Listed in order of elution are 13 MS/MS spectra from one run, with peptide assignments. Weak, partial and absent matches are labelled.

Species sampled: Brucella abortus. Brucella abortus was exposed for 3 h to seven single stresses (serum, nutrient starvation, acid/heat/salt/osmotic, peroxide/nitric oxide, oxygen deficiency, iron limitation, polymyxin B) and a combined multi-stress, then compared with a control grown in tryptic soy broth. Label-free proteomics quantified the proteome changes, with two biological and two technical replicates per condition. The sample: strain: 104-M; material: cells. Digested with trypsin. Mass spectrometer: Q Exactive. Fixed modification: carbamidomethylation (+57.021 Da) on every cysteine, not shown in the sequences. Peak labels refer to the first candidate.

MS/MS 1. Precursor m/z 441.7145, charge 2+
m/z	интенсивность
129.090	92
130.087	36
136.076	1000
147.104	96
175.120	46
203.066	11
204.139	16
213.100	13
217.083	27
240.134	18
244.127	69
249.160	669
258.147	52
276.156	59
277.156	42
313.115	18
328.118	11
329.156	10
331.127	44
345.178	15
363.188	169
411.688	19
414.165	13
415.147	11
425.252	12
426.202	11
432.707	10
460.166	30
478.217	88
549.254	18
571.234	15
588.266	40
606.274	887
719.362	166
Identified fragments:
130.087,y1-NH3+
136.076,imm(Y)
203.066,int(DS)
217.083,int(SE)
249.160,a2+
258.147,y2-H2O+
276.156,y2+
277.156,b2+
331.127,int(GADS)
345.178,y3-H2O+
363.188,y3+
432.707,parent-H2O++
478.217,y4+
549.254,y5+
588.266,y6-H2O+
606.274,y6+
719.362,y7+
Assignment: YIGADSEK 99%
Molecular formula: C38H59N9O15
Precursor mass error: +1.6 ppm
Bonds covered: 6 of 7
From protein: Threonine--tRNA ligase (thrS, Q57D65)
Species: Brucella abortus

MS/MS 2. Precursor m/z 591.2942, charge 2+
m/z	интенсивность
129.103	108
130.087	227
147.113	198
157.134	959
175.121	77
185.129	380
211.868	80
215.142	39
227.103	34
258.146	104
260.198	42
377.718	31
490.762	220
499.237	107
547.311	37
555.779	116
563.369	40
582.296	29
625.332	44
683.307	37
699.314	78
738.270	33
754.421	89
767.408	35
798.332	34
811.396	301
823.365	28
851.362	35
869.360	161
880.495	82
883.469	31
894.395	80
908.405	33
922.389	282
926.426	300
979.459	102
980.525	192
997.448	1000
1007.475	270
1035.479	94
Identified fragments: nothing assigned
Assignment: not identified

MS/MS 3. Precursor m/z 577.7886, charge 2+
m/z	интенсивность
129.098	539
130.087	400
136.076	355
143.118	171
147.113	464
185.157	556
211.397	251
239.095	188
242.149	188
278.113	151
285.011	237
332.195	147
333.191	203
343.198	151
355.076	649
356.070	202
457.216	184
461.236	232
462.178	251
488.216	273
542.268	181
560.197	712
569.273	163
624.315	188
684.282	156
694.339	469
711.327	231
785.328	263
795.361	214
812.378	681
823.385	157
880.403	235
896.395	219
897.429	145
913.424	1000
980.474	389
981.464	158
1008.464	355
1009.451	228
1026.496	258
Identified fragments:
130.087,y1-NH3+
147.113,y1+
242.149,b3+
332.195,y3+
343.198,b4+
457.216,y8++
461.236,y4+
542.268,y10++
569.273,parent-NH3++
694.339,b7+
711.327,y6+
812.378,y7+
823.385,b8+
880.403,b9+
896.395,y8-NH3+
913.424,y8+
980.474,a10+
1008.464,b10+
Assignment: AGLTTLDEGQK, carrying a sodium ion in place of a proton (+21.982 Da) at an undetermined site 90%
From protein: Cold-shock family protein (BruAb1_1486, Q57C20)
Species: Brucella abortus

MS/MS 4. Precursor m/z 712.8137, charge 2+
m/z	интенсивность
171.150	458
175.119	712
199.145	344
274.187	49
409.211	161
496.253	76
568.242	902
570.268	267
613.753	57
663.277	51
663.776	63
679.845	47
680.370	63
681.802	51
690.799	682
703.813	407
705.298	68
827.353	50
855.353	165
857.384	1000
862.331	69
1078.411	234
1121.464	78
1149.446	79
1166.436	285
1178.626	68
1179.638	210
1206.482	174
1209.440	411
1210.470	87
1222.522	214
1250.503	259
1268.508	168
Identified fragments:
171.150,a2+
175.119,y1+
199.145,b2+
568.242,b5+
570.268,y4+
663.277,y11++
663.776,y11++ M+1
703.813,parent-H2O++
827.353,a8+
855.353,b8+
857.384,y7+
1078.411,y9-NH3+
1121.464,a10+
1149.446,b10+
1250.503,b11+
Assignment: VVMTDGTEYMTR and a sodium ion in place of a proton (+21.982 Da), position not fixed by the fragments 90%
From protein: Large ribosomal subunit protein bL31 (rpmE, Q57BG4)
Species: Brucella abortus

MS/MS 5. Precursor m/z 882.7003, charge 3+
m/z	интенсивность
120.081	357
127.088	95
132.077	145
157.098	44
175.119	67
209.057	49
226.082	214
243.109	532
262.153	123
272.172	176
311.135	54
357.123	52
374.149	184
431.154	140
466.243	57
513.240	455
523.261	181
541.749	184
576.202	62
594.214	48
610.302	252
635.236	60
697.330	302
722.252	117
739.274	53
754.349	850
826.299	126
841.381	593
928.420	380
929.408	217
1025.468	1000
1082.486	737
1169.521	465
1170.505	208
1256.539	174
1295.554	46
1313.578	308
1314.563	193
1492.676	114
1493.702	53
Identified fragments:
120.081,imm(F)
175.119,y1+
226.082,b2-NH3+
243.109,b2+
262.153,y2+
466.243,y4+
513.240,y11++
523.261,y5+
541.749,y12++
610.302,y6+
697.330,y7+
754.349,y8+
841.381,y9+
928.420,y10+
1025.468,y11+
1082.486,y12+
1169.521,y13+
1256.539,y14+
1295.554,y15-H2O+
1313.578,y15+
Assignment: NQM(ox)SDYSGGGGDFGSSGPSSGSSGGFSR picked at isotope +1 90%
Molecular formula: C105H153N33O46S
Bonds covered: 15 of 27
From protein: Single-stranded DNA-binding protein (ssb, P0C118)
Species: Brucella abortus

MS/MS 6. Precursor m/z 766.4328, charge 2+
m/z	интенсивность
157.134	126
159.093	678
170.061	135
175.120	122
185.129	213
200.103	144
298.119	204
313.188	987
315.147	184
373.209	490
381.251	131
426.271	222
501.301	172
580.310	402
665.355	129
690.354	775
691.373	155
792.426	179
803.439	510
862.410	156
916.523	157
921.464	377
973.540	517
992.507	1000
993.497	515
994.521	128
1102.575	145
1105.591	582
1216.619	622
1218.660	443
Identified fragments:
157.134,a2+
185.129,b2+
200.103,int(AQ)
313.188,b3+
373.209,y3+
426.271,b4+
501.301,y4+
665.355,y11-NH3++
792.426,y6+
921.464,y7+
992.507,y8+
1105.591,y9+
Assignment: LAQLLAEYQKPEK picked at isotope +1 99%
Molecular formula: C70H115N17O21
Bonds covered: 8 of 12
From protein: PD-(D/E)XK endonuclease-like domain-containing protein (BruAb1_2077, Q57AF8)
Species: Brucella abortus

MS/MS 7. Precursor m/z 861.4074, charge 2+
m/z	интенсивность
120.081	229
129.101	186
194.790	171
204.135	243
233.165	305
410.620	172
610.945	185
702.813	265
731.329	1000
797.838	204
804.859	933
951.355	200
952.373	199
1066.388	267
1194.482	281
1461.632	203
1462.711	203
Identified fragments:
120.081,imm(F)
129.101,y1-H2O+
204.135,y2+
233.165,a2+
702.813,y11++
731.329,y12++
804.859,y13++
951.355,y7+
1066.388,y8+
1194.482,y9+
1461.632,y12+
Assignment: IFGPIKDYECLCGK and a sodium ion in place of a proton (+21.982 Da), position not fixed by the fragments 90%
From protein: DNA-directed RNA polymerase subunit beta' (rpoC, Q57CP9)
Species: Brucella abortus

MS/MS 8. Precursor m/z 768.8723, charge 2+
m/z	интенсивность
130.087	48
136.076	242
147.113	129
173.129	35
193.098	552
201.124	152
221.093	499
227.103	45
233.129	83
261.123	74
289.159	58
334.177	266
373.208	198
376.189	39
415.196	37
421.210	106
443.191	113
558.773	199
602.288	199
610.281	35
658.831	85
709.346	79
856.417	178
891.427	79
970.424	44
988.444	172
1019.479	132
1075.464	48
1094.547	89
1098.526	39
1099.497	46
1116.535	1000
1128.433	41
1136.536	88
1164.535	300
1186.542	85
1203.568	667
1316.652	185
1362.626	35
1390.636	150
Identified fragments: nothing assigned
Assignment: no peptide assigned

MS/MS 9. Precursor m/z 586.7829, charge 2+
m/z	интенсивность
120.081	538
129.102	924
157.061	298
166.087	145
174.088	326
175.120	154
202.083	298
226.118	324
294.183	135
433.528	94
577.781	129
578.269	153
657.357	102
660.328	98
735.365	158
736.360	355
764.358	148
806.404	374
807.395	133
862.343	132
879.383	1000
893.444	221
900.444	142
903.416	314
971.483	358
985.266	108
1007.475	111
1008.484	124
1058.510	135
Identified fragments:
120.081,imm(F)
166.087,y1+
174.088,a2+
202.083,b2+
294.183,y2+
577.781,parent-H2O++
578.269,parent-NH3++
657.357,y5+
879.383,b8+
900.444,y7+
971.483,y8+
1007.475,b9+
1008.484,b9+ M+1
1058.510,y9+
Assignment: NSAQDLLDKF plus a sodium ion in place of a proton (+21.982 Da), site not determined 90%
From protein: Uncharacterized protein (BruAb1_0739, Q57E21)
Species: Brucella abortus

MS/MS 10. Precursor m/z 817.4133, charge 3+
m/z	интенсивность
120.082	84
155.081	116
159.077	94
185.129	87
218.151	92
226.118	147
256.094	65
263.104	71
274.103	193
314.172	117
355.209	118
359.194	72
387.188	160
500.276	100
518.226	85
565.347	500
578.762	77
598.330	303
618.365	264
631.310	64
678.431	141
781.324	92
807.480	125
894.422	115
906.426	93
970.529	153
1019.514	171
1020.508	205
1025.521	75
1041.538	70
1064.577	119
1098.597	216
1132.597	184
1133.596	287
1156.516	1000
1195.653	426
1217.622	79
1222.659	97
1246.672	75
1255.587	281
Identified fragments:
120.082,imm(F)
155.081,int(PG)
159.077,b2+
218.151,y2+
226.118,int(PGA)
263.104,int(FD)
355.209,y3+
518.226,int(PGAYE)
565.347,y5+
598.330,y11++
631.310,int(PGAYEI)
678.431,y6+
781.324,b8+
807.480,y7+
894.422,b9+
970.529,y8+
1098.597,y10+
1156.516,b11+
1195.653,y11+
1255.587,b12+
Assignment: TGGSVEVEIFDVPGAYEIPLHAK and a sodium ion in place of a proton (+21.982 Da), position not fixed by the fragments 90%
From protein: 6,7-dimethyl-8-ribityllumazine synthase 2 (ribH2, P61711)
Species: Brucella abortus

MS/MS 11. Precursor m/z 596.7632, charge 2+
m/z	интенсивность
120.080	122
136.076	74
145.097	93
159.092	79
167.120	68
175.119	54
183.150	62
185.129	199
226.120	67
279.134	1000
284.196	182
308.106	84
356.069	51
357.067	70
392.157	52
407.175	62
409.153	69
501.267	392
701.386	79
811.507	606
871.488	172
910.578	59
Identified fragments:
120.080,imm(F)
136.076,imm(Y)
279.134,y2+
308.106,b2+
407.175,int(FCV)
409.153,b3+
Assignment: FCTFCVVPY 55%

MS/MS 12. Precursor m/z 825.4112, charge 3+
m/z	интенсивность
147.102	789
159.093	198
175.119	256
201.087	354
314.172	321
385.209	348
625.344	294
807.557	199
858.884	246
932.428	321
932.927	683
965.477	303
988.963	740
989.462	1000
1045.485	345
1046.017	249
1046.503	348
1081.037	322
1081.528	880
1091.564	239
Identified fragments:
175.119,y1+
201.087,b2+
314.172,b3+
385.209,b4+
625.344,y5+
858.884,y14++
932.428,y15++
932.927,y15++ M+1
965.477,y8+
988.963,y16++
989.462,y16++ M+1
1081.037,y18++
Assignment: AEIALLFEQMVNQPQDAHEIR and a sodium ion in place of a proton (+21.982 Da), position not fixed by the fragments 40%

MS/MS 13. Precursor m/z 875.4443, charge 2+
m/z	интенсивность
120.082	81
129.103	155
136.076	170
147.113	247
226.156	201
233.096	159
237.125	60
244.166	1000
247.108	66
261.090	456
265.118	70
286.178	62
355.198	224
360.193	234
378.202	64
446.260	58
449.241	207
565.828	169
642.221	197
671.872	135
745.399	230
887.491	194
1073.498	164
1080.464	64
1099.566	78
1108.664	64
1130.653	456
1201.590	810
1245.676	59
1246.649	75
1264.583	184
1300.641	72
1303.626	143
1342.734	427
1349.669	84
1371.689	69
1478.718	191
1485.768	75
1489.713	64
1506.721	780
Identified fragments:
120.082,imm(F)
129.103,y1-H2O+
147.113,y1+
226.156,y2-H2O+
233.096,a2+
244.166,y2+
261.090,b2+
355.198,y3-H2O+
642.221,b5+
671.872,y12++
745.399,y13++
1080.464,b9+
1108.664,y10+
1245.676,y11+
1264.583,b11+
1342.734,y12+
1478.718,a13+
1506.721,b13+
Assignment: MEFPDPVIEIAIEPK, carrying a sodium ion in place of a proton (+21.982 Da) at an undetermined site 90%
From protein: Elongation factor G (fusA, Q57CQ5)
Species: Brucella abortus